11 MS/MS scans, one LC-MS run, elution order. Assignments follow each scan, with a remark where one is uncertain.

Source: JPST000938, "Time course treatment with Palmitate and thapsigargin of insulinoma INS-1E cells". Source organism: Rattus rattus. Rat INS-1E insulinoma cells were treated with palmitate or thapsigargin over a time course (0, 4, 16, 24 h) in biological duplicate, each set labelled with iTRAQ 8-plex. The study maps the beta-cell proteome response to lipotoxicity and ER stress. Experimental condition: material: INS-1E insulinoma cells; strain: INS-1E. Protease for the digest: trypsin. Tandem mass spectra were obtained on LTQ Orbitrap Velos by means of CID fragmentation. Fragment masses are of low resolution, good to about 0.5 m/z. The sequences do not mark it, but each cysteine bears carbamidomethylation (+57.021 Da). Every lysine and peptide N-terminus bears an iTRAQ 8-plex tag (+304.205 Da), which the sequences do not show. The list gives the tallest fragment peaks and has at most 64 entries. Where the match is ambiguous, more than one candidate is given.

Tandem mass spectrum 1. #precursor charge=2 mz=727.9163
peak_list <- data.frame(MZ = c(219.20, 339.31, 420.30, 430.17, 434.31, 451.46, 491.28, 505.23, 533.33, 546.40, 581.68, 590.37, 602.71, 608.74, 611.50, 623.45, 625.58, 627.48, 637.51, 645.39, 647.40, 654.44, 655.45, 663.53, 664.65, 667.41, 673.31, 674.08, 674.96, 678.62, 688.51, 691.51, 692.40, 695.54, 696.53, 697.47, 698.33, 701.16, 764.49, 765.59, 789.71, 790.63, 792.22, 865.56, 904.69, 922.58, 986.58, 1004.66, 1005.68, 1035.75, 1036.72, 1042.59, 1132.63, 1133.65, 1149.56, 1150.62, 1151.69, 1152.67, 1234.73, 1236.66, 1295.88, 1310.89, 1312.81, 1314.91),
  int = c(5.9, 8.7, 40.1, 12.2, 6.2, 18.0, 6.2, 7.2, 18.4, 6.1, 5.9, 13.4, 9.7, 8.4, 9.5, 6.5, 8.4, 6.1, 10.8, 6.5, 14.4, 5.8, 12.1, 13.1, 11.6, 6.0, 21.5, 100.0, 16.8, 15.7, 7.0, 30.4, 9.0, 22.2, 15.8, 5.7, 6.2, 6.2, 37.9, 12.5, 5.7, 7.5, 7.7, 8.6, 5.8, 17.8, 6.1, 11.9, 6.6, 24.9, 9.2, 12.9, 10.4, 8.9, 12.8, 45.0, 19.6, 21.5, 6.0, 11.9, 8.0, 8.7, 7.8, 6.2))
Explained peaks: 451.46 -> y1, 667.41 -> y3, 764.49 -> y4, 865.56 -> y5, 922.58 -> y6, 1035.75 -> y7, 420.30 -> b1, 533.33 -> b2, 590.37 -> b3, 691.51 -> b4, 1004.66 -> b7, 434.31 -> y1-NH3, 904.69 -> y6-H2O, 986.58 -> b7-H2O, 692.40 -> b4 iso1, 765.59 -> y4 iso1, 1005.68 -> b7 iso1, 1036.72 -> y7 iso1
ID: DIGTPSEK
Conf.: 0.50
Alternatives: DLGTPSEK - 0.50
I/L variants: identical fragment masses.

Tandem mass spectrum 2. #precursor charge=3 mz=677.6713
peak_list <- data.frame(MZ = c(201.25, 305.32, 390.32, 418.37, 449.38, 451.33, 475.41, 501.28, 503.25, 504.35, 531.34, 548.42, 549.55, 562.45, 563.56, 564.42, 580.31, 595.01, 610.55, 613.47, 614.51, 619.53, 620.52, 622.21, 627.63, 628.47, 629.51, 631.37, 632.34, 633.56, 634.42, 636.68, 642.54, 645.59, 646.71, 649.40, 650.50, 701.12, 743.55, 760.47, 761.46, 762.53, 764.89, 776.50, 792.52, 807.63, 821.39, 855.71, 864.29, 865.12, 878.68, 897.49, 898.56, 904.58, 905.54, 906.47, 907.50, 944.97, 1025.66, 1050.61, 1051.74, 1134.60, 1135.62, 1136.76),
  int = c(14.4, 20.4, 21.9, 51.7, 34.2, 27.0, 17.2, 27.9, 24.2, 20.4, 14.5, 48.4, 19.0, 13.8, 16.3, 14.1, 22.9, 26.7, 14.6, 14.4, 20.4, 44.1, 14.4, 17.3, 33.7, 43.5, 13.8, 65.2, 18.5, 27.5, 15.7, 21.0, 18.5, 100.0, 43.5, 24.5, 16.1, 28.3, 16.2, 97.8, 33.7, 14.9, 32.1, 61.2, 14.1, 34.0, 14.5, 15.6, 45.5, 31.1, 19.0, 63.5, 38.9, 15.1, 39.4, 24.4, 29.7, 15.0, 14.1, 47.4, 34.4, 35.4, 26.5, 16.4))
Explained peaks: 390.32 -> y3, 503.25 -> y4, 631.37 -> y5, 760.47 -> y6, 897.49 -> y7, 449.38 -> y7++, 1025.66 -> y8, 628.47 -> y10++, 807.63 -> y14++, 418.37 -> b1, 475.41 -> b2, 776.50 -> b5, 905.54 -> b6, 1134.60 -> b8, 636.68 -> b9++, 701.12 -> b10++, 764.89 -> b11++, 821.39 -> b12++, 878.68 -> b13++, 632.34 -> y5 iso1, 761.46 -> y6 iso1, 898.56 -> y7 iso1, 906.47 -> b6 iso1, 1135.62 -> b8 iso1
ID: LGGEDETQHEQLNTR
Conf.: 0.99

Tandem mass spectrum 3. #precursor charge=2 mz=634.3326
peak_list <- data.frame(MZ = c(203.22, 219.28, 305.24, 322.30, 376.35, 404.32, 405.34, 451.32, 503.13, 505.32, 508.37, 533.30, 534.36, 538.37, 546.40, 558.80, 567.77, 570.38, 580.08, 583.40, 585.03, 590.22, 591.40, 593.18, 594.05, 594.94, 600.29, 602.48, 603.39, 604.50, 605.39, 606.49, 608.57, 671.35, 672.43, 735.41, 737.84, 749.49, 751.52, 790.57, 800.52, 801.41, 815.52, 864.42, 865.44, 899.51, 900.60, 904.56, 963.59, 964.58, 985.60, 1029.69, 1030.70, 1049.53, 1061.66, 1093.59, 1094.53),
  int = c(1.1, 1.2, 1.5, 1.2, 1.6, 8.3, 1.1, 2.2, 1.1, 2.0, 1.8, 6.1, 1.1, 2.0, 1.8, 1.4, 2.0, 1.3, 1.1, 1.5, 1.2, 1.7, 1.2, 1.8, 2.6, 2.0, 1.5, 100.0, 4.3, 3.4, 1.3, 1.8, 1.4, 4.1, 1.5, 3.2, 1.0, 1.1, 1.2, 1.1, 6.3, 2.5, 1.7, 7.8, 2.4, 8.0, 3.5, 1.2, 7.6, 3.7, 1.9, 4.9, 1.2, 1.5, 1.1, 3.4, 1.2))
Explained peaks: 735.41 -> y6, 533.30 -> b2, 1093.59 -> b7, 404.32 -> b1 or y3, 534.36 -> b2 iso1, 1094.53 -> b7 iso1
ID: VEAM(+15.99)LNDR
Conf.: 0.90

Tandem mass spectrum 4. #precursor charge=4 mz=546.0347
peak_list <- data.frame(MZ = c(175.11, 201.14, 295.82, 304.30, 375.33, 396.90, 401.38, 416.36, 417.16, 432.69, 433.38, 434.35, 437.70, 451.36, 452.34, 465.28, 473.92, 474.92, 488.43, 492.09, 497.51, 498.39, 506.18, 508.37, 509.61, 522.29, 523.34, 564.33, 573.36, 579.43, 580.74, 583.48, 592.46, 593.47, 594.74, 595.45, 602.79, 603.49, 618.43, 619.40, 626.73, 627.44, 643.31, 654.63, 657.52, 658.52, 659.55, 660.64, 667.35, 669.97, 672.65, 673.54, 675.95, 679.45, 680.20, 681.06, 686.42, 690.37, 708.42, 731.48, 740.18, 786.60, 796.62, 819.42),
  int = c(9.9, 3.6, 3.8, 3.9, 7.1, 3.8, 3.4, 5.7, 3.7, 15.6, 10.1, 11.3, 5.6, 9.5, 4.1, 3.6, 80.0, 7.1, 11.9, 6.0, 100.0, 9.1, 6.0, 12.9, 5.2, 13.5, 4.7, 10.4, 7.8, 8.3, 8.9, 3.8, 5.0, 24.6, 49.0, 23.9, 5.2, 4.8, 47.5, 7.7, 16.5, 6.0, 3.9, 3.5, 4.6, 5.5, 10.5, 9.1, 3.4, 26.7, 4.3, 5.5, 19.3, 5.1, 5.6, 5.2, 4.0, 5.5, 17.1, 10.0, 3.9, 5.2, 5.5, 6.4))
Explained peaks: 175.11 -> y1, 304.30 -> y2, 375.33 -> y3, 522.29 -> y4, 593.47 -> y5, 708.42 -> y6, 432.69 -> y7++, 497.51 -> y8++, 618.43 -> y10++, 675.95 -> y11++, 796.62 -> y13++, 434.35 -> b1, 473.92 -> b5++, 594.74 -> b7++, 659.55 -> b8++, 669.97 -> b14+++, 690.37 -> y6-H2O, 488.43 -> y8-H2O++, 573.36 -> b2-NH3, 523.34 -> y4 iso1
ID: ERLQDLEERDAFAER
Conf.: 0.99

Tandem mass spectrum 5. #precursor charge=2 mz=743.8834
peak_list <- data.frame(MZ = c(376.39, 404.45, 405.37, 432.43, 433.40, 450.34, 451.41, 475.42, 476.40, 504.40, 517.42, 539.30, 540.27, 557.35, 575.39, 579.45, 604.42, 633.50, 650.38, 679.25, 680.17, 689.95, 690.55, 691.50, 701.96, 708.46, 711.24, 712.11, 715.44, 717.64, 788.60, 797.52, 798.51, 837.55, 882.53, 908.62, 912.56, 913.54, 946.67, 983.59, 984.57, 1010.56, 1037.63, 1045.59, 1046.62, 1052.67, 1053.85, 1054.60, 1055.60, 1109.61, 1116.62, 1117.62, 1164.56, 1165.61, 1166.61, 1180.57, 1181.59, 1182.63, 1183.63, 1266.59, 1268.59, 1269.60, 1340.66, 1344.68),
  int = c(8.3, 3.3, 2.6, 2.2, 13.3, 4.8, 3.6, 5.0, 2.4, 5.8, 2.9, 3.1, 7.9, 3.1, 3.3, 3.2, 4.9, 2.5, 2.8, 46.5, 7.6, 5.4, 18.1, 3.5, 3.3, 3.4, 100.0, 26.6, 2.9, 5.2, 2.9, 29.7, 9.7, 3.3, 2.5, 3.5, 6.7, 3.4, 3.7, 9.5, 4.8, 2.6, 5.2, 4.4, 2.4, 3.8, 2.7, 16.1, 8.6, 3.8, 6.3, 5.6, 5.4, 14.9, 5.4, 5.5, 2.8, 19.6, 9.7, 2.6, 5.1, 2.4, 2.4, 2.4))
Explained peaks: 450.34 -> y3, 579.45 -> y4, 650.38 -> y5, 797.52 -> y6, 912.56 -> y7, 983.59 -> y8, 1054.60 -> y9, 433.40 -> b1, 504.40 -> b2, 575.39 -> b3, 690.55 -> b4, 837.55 -> b5, 908.62 -> b6, 1165.61 -> b8, 432.43 -> y3-H2O, 633.50 -> y5-NH3, 691.50 -> b4 iso1, 798.51 -> y6 iso1, 913.54 -> y7 iso1, 984.57 -> y8 iso1, 1055.60 -> y9 iso1, 1166.61 -> b8 iso1
ID: QAADFAEQFR
Conf.: 0.99

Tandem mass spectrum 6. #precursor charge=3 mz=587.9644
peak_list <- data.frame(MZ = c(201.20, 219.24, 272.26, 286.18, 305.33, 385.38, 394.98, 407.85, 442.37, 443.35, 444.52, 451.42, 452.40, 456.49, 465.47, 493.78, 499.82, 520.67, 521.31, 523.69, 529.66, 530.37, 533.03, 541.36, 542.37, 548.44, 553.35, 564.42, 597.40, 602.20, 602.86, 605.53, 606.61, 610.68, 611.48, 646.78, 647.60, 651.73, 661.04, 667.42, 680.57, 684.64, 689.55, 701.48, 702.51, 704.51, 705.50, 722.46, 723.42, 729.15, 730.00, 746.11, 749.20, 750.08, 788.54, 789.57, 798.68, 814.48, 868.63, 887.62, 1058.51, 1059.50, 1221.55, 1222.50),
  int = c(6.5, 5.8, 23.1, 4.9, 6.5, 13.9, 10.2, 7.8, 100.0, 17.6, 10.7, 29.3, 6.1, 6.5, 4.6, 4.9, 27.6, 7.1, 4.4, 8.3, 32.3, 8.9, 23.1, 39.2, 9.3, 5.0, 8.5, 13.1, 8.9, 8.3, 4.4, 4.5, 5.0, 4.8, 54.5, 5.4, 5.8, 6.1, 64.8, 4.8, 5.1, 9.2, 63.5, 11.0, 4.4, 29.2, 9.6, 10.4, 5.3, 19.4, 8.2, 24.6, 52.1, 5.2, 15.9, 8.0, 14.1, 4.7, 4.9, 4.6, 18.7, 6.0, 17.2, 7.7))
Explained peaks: 272.26 -> y2, 385.38 -> y3, 442.37 -> y4, 541.36 -> y5, 704.51 -> y6, 548.44 -> y9++, 605.53 -> y10++, 553.35 -> b2, 667.42 -> b3, 814.48 -> b4, 1058.51 -> b6, 529.66 -> b6++, 1221.55 -> b7, 611.48 -> b7++, 661.04 -> b8++, 689.55 -> b9++, 746.11 -> b10++, 680.57 -> b9-H2O++, 443.35 -> y4 iso1, 542.37 -> y5 iso1, 705.50 -> y6 iso1, 1059.50 -> b6 iso1, 1222.50 -> b7 iso1
ID: TFNM(+15.99)DEYVGLPR
Conf.: 0.99

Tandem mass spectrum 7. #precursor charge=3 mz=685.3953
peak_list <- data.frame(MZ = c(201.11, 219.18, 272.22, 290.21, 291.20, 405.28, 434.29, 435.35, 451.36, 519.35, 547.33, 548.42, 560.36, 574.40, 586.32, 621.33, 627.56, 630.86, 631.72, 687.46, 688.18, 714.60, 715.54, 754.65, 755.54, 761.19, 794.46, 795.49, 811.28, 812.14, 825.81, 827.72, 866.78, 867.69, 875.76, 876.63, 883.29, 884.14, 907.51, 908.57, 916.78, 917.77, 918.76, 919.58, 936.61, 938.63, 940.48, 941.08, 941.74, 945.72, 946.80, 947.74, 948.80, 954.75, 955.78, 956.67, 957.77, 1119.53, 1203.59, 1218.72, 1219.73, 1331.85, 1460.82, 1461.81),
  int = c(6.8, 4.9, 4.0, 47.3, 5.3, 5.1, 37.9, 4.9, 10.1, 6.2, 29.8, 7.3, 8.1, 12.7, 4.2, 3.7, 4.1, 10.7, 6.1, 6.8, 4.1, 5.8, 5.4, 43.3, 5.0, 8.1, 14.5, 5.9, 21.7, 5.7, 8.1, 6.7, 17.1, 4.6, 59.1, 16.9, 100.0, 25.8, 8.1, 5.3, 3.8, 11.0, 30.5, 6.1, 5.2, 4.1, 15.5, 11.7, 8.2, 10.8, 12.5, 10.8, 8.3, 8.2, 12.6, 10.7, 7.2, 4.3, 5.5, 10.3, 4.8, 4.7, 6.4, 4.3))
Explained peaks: 290.21 -> y2, 405.28 -> y3, 794.46 -> y6, 907.51 -> y7, 754.65 -> y10++, 811.28 -> y11++, 434.29 -> b1, 547.33 -> b2, 574.40 -> b5++, 630.86 -> b6++, 761.19 -> b8++, 825.81 -> b9++, 883.29 -> b10++, 940.48 -> b11++, 272.22 -> y2-H2O, 519.35 -> a2, 435.35 -> b1 iso1, 548.42 -> b2 iso1, 795.49 -> y6 iso1, 908.57 -> y7 iso1
ID: EIPAKIIFEDDR
Conf.: 0.99

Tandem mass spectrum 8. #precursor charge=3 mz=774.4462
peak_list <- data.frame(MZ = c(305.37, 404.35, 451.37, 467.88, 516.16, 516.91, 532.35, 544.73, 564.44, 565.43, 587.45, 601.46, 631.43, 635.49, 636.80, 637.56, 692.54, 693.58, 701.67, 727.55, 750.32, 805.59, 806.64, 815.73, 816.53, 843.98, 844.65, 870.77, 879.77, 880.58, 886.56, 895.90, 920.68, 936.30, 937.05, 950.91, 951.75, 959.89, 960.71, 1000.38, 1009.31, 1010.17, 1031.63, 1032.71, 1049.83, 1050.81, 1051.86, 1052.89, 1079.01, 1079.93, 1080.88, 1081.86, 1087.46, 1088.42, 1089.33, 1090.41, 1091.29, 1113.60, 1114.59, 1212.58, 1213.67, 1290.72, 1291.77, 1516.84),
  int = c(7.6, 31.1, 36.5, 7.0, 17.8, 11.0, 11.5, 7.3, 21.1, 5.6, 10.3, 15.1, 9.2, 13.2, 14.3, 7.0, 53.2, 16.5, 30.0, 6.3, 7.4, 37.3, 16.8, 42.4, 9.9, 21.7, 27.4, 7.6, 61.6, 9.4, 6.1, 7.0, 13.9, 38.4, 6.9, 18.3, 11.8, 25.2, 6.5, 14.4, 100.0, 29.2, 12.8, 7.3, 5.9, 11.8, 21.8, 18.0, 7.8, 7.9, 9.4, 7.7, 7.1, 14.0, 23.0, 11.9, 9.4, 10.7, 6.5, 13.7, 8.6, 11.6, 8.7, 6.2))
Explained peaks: 451.37 -> y1, 564.44 -> y2, 635.49 -> y3, 692.54 -> y4, 805.59 -> y5, 920.68 -> y6, 1049.83 -> y7, 1290.72 -> y10, 959.89 -> y15++, 404.35 -> b1, 532.35 -> b2, 631.43 -> b3, 1031.63 -> b6, 544.73 -> b7++, 601.46 -> b8++, 701.67 -> b10++, 1516.84 -> b11, 815.73 -> b12++, 843.98 -> b13++, 879.77 -> b14++, 936.30 -> b15++, 886.56 -> y14-H2O++, 636.80 -> b9++ or y10-H2O++, 565.43 -> y2 iso1, 693.58 -> y4 iso1, 806.64 -> y5 iso1, 1291.77 -> y10 iso1
ID: VQVERDGLAEDLGALK
Conf.: 0.99

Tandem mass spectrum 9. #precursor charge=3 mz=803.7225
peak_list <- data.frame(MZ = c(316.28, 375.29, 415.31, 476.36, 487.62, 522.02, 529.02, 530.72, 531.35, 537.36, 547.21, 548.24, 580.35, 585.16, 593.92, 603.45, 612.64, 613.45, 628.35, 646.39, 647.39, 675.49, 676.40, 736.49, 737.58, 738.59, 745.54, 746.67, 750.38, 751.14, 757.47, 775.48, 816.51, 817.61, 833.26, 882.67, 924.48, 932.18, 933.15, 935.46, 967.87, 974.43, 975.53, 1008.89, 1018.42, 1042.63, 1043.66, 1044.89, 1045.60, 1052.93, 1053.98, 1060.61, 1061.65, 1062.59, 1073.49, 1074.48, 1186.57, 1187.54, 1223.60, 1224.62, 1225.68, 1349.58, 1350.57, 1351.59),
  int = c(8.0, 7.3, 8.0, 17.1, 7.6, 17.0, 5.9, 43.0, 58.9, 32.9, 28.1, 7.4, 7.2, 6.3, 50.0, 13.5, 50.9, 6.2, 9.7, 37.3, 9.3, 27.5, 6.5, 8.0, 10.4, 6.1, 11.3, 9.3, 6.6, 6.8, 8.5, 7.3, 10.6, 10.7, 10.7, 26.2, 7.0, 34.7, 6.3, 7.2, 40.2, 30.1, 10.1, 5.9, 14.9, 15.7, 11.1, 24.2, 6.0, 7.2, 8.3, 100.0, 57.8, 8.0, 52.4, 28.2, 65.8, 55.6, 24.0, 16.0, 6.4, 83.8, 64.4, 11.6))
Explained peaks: 375.29 -> y3, 476.36 -> y4, 547.21 -> y5, 646.39 -> y6, 745.54 -> y7, 816.51 -> y8, 1060.61 -> y10, 530.72 -> y10++, 1223.60 -> y11, 612.64 -> y11++, 628.35 -> b2, 974.43 -> b5, 1073.49 -> b6, 537.36 -> b6++, 1186.57 -> b7, 593.92 -> b7++, 1349.58 -> b8, 675.49 -> b8++, 833.26 -> b11++, 932.18 -> b13++, 967.87 -> b14++, 1018.42 -> b15++, 1053.98 -> b16++, 522.02 -> y10-H2O++, 603.45 -> y11-H2O++, 882.67 -> b12++ or y16-H2O++, 548.24 -> y5 iso1, 647.39 -> y6 iso1, 975.53 -> b5 iso1, 1061.65 -> y10 iso1, 1074.48 -> b6 iso1, 1187.54 -> b7 iso1, 1224.62 -> y11 iso1, 1350.57 -> b8 iso1
ID: CYCADVIYPM(+15.99)AVVATAER
Conf.: 0.99

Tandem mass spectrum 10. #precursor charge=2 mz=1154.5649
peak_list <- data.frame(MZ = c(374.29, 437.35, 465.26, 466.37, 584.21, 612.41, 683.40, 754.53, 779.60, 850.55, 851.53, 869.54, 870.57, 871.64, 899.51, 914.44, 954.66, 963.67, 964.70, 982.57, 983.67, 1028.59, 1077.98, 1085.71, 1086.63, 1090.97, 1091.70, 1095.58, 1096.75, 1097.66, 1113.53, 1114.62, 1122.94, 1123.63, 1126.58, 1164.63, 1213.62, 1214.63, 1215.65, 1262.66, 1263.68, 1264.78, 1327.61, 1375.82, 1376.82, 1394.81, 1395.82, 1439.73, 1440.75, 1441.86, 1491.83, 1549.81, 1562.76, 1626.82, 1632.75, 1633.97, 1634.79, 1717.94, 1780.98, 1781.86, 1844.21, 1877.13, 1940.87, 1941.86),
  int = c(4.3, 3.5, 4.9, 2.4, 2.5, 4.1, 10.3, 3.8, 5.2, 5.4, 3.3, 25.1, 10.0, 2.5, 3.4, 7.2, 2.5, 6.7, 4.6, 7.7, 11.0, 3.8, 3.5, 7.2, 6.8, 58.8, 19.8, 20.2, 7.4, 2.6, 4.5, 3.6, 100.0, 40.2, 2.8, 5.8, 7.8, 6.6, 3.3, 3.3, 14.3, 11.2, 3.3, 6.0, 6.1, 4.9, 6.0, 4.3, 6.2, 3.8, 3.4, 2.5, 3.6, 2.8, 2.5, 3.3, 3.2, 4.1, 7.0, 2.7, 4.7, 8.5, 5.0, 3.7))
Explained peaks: 914.44 -> y8, 1126.58 -> y10, 1213.62 -> y11, 1439.73 -> y13, 465.26 -> b1, 612.41 -> b2, 683.40 -> b3, 754.53 -> b4, 869.54 -> b5, 982.57 -> b6, 1095.58 -> b7, 1394.81 -> b10, 1164.63 -> b8-H2O, 1263.68 -> b9-H2O, 1376.82 -> b10-H2O, 437.35 -> a1, 954.66 -> a6, 870.57 -> b5 iso1, 1096.75 -> b7 iso1, 1214.63 -> y11 iso1, 1264.78 -> b9-H2O iso1
ID: CFAADIISVLAM(+15.99)TM(+15.99)SGER
Conf.: 0.99

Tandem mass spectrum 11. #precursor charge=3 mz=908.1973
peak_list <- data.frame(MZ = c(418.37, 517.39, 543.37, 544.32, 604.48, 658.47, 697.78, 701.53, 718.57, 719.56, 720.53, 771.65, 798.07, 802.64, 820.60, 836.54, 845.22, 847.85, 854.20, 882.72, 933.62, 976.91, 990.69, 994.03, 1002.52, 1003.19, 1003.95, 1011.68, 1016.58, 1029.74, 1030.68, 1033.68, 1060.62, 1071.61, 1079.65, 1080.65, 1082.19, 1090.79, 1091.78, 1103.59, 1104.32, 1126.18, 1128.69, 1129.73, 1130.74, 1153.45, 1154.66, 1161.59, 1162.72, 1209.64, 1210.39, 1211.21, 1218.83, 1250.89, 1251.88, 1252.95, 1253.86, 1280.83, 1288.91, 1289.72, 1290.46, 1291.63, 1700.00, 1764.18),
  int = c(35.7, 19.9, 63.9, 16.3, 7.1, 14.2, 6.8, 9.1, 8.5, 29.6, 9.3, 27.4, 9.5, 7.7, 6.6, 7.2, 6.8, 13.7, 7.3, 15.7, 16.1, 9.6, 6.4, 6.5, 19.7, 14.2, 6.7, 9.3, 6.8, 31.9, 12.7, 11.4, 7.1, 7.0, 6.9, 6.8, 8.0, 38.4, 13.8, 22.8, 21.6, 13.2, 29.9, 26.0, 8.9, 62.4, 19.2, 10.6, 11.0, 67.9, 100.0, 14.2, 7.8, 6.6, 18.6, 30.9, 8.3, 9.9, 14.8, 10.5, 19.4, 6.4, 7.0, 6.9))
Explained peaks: 543.37 -> y5, 658.47 -> y6, 771.65 -> y7, 1029.74 -> y9, 1128.69 -> y10, 845.22 -> y12++, 1002.52 -> y15++, 1103.59 -> y17++, 1153.45 -> y18++, 418.37 -> b1, 517.39 -> b2, 604.48 -> b3, 719.56 -> b4, 820.60 -> b5, 933.62 -> b6, 1162.72 -> b8, 798.07 -> b9++, 847.85 -> b10++, 976.91 -> b12++, 1090.79 -> b14++, 1126.18 -> b15++, 1161.59 -> b16++, 701.53 -> b4-H2O, 802.64 -> b5-H2O, 1016.58 -> b7-H2O, 1209.64 -> b17-H2O++ or b17-NH3++, 544.32 -> y5 iso1, 720.53 -> b4 iso1, 1030.68 -> y9 iso1, 1129.73 -> y10 iso1
ID: LVSDTITQKVEEIDAAILR
Conf.: 0.99